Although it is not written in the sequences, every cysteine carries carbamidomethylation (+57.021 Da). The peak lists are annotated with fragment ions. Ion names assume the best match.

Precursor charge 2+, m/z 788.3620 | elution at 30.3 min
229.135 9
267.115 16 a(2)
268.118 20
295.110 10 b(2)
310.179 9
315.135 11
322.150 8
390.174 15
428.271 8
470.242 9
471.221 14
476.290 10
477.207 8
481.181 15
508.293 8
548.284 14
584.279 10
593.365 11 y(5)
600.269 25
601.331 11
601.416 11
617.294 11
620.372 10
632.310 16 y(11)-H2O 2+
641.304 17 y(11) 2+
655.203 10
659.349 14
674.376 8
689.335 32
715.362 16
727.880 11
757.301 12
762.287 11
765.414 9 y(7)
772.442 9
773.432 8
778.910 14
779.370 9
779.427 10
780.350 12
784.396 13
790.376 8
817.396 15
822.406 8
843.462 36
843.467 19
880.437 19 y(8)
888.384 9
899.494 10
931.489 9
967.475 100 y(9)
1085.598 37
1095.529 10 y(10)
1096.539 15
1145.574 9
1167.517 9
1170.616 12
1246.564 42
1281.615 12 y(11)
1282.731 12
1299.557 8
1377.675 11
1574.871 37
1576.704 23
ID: MYWQSN[Deamidated]GDYLAVK [confident]
PTMs: deamidation on N6; Calculated mass: 1574.7075 Da; Error: +1.2 ppm; Share of listed intensity explained: 23%; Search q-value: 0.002; Observed mass: 1574.709 Da; Residues the ladder does not order: M1-Y2, G7-D8, Y9-K13

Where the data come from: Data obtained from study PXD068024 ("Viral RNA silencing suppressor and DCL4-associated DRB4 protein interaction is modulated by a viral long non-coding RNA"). Species sampled: Nicotiana benthamiana. Recorded for this sample: material: leaf; treatment: TurboID-EYFP-p14 (bait); extract: streptavidin enrichment of biotinylated proteins; dose: 200 µM biotin; time: 40 h post-infiltration plus 6 h biotin; method: timsTOF Pro 2, DDA. Protease: trypsin.